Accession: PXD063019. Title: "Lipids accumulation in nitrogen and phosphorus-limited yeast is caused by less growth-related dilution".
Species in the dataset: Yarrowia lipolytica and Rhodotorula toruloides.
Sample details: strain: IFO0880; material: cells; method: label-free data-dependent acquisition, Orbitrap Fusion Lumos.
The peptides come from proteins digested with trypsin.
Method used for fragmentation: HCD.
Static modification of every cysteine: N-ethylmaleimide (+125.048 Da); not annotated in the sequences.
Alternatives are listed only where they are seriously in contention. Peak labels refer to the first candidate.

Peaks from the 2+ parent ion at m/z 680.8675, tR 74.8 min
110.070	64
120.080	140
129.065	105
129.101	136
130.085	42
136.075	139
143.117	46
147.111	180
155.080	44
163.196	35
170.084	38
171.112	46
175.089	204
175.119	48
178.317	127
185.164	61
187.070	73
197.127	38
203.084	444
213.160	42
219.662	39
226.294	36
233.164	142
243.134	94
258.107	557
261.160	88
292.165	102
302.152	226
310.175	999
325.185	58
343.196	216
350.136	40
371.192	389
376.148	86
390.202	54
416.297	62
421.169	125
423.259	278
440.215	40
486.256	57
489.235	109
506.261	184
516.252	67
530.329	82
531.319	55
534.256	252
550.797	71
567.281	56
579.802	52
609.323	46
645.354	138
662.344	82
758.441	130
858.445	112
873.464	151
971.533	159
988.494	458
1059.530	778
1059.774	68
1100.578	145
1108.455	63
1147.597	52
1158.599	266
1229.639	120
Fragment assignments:
ion	m/z
y1	147.111
y3	416.297
y4	531.319
y6	858.445
y7	971.533
y8	1100.578
y8^2	550.797
b2	261.160
b3	390.202
y1-H2O	129.101
y1-NH3	130.085
a2	233.164
immonium F	120.080
Proposed peptide: FLELCVDLRK (strong)
PTMs: only the fixed ones
Monoisotopic mass: 1359.7221 Da
Error: -1.2 ppm
Bond coverage: 6 of 9
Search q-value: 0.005
Organism: Rhodotorula toruloides
Precursor neutral mass: 1359.720 Da